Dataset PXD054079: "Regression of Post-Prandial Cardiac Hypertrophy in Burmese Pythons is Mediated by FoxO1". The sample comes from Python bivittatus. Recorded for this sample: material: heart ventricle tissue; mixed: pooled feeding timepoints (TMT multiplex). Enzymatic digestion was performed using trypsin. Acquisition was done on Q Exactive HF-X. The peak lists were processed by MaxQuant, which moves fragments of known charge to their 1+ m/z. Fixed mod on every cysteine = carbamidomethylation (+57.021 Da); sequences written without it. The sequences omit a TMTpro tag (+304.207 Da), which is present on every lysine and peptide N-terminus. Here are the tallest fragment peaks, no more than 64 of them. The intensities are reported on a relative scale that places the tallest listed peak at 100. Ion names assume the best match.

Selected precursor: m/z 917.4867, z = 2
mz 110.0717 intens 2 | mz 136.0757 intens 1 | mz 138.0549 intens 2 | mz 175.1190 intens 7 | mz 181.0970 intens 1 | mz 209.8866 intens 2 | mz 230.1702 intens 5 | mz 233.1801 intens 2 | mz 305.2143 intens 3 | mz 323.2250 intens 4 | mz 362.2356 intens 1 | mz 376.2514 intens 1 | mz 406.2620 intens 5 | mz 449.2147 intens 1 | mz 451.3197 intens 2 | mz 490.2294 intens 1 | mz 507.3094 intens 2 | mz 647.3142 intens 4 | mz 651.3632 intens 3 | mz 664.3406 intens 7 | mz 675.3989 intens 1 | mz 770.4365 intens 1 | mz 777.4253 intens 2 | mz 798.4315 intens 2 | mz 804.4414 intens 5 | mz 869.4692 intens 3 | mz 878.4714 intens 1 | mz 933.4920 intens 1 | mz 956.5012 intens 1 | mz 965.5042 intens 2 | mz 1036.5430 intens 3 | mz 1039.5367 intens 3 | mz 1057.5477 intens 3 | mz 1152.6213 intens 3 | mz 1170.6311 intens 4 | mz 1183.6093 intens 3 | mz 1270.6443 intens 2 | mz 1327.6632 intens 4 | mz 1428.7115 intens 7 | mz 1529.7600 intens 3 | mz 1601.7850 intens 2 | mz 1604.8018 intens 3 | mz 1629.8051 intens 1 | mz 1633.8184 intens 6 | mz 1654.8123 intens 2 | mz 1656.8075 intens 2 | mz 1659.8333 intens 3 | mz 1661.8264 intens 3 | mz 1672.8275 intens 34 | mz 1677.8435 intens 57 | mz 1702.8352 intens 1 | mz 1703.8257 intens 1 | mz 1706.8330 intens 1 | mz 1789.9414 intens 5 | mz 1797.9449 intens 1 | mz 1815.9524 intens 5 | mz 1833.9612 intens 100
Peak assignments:
175.1190	y1 +R
664.3406	y5
777.4253	y6 +L
878.4714	y7 +T
965.5042	y8 +S
1036.5430	y9 +A
1183.6093	y10 +F
1270.6443	y11 +S
1327.6632	y12 +G
1428.7115	y13 +T
406.2620	b1 +T
507.3094	b2 +T
651.3632	b4 +GS
798.4315	b5 +F
869.4692	b6 +A
956.5012	b7 +S
1057.5477	b8 +T
1170.6311	b9 +L
449.2147	y3-NH3
647.3142	y5-NH3
1039.5367	b8-H2O
1152.6213	b9-H2O
770.4365	a5
1833.9612	p
490.2294	internal-PTYQ
136.0757	imm(Y)
305.2143	tag ion
Call: TTGSFASTLPTYQR
Confidence: near certain, 99%
Other possibilities: none close
Mods: only the fixed ones | Chemical formula: C75[13C]7H129N19[15N]2O26 | Cleavages seen: 10 of 13 | Protein match: Protein EFR3 homolog B (EFR3B, A0A9F5J4H7) | Position in protein: 346-359 | Observed mass: 1832.959 Da